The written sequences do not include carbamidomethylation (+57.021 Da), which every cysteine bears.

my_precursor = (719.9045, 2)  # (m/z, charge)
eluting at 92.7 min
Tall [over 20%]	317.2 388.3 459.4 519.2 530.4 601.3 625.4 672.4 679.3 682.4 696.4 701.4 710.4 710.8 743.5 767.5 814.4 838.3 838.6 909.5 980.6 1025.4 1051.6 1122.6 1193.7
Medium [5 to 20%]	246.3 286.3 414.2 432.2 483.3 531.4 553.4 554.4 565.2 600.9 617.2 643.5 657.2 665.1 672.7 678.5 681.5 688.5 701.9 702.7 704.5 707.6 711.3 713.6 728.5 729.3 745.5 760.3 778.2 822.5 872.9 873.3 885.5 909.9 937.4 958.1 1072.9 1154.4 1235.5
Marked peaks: 246.3 y2 +AR | 317.2 y3 +A | 388.3 y4 +A | 459.4 y5 +A | 530.4 y6 +A | 601.3 y7 +A | 672.4 y8 +A | 743.5 y9 +A | 814.4 y10 +A | 885.5 y11 +A | 483.3 b6 | 554.4 b7 +A | 625.4 b8 +A | 696.4 b9 +A | 767.5 b10 +A | 838.6 b11 +A | 909.5 b12 +A | 980.6 b13 +A | 1051.6 b14 +A | 1122.6 b15 +A | 1193.7 b16 +A | 678.5 b9-H2O | 710.8 p-H2O 2+ | 531.4 y6 iso1
Putative peptide: VAAVAAAAAAAAAAAAAR
Estimated confidence: 99%
Alternative assignments: none found
Elemental formula: C61H107N21O19
Calculated monoisotopic mass: 1437.8052 Da
Precursor error: -7.5 ppm
Bonds covered: 11 of 17
Source protein: PH domain-containing protein (AB1Y20_010556, A0AB34IPL7)
Location: 451-468
Taxon: Prymnesium parvum
Precursor neutral mass: 1437.794 Da
Stretches of unproven order: V1-A6, A17-R18

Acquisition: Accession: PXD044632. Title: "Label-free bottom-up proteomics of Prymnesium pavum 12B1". The sample is from Prymnesium parvum. Sample conditions: strain: 12B1; material: lyophilized cell pellet; extract: tryptic peptides (urea/SDS lysate). Digestion protease: trypsin. Tandem mass spectra were obtained on Orbitrap Fusion by means of CID fragmentation. Fragment tolerance: 0.5 m/z.